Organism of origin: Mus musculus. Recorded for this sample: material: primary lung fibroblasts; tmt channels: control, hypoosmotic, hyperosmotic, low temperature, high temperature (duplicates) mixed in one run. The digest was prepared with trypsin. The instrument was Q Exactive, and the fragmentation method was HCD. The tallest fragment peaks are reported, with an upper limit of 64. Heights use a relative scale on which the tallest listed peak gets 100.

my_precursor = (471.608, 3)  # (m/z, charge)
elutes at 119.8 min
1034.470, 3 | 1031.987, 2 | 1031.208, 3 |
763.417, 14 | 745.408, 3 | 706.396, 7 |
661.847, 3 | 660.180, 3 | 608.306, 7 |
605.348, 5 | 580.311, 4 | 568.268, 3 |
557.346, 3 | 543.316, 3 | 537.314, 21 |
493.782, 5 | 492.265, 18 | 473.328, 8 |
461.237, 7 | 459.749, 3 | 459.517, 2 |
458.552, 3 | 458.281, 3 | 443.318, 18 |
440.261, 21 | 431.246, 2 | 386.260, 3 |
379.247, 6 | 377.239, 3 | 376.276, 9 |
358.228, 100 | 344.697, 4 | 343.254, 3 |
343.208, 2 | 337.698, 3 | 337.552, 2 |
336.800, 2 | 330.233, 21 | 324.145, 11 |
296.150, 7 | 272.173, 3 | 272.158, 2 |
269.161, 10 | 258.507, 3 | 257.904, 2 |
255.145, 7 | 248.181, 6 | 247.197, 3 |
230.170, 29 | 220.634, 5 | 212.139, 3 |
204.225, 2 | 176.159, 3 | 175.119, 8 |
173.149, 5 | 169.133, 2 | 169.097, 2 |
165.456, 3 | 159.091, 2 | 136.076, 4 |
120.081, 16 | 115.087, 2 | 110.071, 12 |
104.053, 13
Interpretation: [+229.1629]-FDLTGIPPAPR
How sure: confident, 99%
Share of listed intensity explained: 35% | Backbone bonds with an ion: 10 of 10 | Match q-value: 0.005 | Measured neutral mass: 1411.802 Da
Annotation: imm. F (120.081), y1 (175.119), y4²⁺ (220.634), cleaved tag (230.170), y2-NH3 (255.145), y5²⁺ (269.161), internal LTG (272.158), y2 (272.173), y3 (343.208), b1 (377.239), y4 (440.261), b2 (492.265), y5 (537.314), b3 (605.348), b4 (706.396), b5-H2O (745.408), b5 (763.417)